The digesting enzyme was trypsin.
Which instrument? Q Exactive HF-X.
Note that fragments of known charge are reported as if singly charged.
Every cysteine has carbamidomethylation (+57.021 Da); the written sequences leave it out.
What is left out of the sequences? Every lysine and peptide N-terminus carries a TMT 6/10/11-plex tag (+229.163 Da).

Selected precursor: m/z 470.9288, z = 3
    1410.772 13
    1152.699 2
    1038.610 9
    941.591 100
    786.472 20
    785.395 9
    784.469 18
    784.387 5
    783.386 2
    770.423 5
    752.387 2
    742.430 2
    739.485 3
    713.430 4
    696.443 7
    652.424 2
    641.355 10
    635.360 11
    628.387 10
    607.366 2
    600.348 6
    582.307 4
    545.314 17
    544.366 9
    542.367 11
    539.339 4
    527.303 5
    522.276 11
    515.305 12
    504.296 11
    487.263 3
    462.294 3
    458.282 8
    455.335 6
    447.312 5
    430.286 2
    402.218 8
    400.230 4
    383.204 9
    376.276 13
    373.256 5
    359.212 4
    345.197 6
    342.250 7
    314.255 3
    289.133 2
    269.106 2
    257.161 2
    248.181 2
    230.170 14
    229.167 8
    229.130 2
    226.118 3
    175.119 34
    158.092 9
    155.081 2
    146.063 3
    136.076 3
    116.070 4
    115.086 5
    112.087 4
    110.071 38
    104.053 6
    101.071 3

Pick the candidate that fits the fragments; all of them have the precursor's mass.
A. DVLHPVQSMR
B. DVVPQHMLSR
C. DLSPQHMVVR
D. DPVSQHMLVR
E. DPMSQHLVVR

Option C.

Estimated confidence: 0.99
Matched peaks: 101.071 (immonium Q), 104.053 (immonium M), 110.071 (immonium H), 112.087 (immonium R-NH3), 158.092 (y(1)-NH3), 175.119 (y(1)), 230.170 (intact tag), 257.161 (y(2)-NH3), 345.197 (b(1)), 373.256 (y(3)), 430.286 (a(2)), 458.282 (b(2)), 504.296 (y(4)), 527.303 (b(3)-H2O), 545.314 (b(3)), 641.355 (y(5)), 742.430 (a(5)), 752.387 (y(6)-NH3), 770.423 (b(5)), 1410.772 (precursor)